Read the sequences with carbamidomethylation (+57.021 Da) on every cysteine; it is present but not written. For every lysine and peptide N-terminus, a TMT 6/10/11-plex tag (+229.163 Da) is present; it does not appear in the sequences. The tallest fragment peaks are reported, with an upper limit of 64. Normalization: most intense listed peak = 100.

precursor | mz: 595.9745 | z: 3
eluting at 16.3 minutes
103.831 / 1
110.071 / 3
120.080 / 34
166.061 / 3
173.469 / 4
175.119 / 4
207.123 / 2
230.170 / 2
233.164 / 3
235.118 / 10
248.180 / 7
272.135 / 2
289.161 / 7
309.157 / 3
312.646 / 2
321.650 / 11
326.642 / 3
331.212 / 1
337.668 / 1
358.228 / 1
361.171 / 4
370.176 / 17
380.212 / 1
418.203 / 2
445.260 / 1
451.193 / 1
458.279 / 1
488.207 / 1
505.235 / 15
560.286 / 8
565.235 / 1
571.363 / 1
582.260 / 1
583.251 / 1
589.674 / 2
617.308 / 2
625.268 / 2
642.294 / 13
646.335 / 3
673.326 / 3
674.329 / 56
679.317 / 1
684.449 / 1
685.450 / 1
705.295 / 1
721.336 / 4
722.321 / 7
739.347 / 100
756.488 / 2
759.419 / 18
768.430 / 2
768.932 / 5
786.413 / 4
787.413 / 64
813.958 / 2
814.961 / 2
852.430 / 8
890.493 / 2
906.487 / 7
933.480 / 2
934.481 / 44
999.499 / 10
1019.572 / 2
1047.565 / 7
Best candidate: GASDGGIFIPHSENR
ID confidence: 0.99
Close rivals: nothing close
Modified residues: only the fixed ones | Elemental formula: C74[13C]4H121N22[15N]O25 | Calculated monoisotopic mass: 1784.9009 Da | Bond coverage: 13 of 14 | Neutral mass: 1784.902 Da
Annotated peaks: 739.347 -> y6, 787.413 -> b7, 674.329 -> b6, 934.481 -> b8, 120.080 -> imm. F, 759.419 -> a7, 370.176 -> y6^2+, 505.235 -> y4, 642.294 -> y5, 321.650 -> y5^2+, 235.118 -> internal-PH, 999.499 -> y8, 560.286 -> b4, 852.430 -> y7, 722.321 -> y6-NH3, 289.161 -> y2, 906.487 -> a8, 1047.565 -> b9, 361.171 -> y6-H2O^2+, 721.336 -> y6-H2O, 175.119 -> y1, 110.071 -> imm. H, 646.335 -> a6, 617.308 -> b5, 1019.572 -> a9, 418.203 -> y3, 312.646 -> y5-H2O^2+, 230.170 -> intact tag, 207.123 -> internal-PH-CO, 625.268 -> y5-NH3, 272.135 -> y2-NH3, 565.235 -> internal-PHSEN, 488.207 -> y4-NH3, 451.193 -> internal-PHSE, 358.228 -> b2, 445.260 -> b3

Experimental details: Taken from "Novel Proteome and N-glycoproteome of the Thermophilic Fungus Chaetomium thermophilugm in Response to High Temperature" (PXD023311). In terms of species, the sample is from Thermochaetoides thermophila. Conditions of this sample: strain: CGMCC 3.17990; material: mycelium; medium: CCM medium; time: 3 days growth; temperature: 30, 50 and 55 °C mixed in one TMT set; fraction: 14. The peptides result from digestion with trypsin. Instrument: Q Exactive Plus, HCD.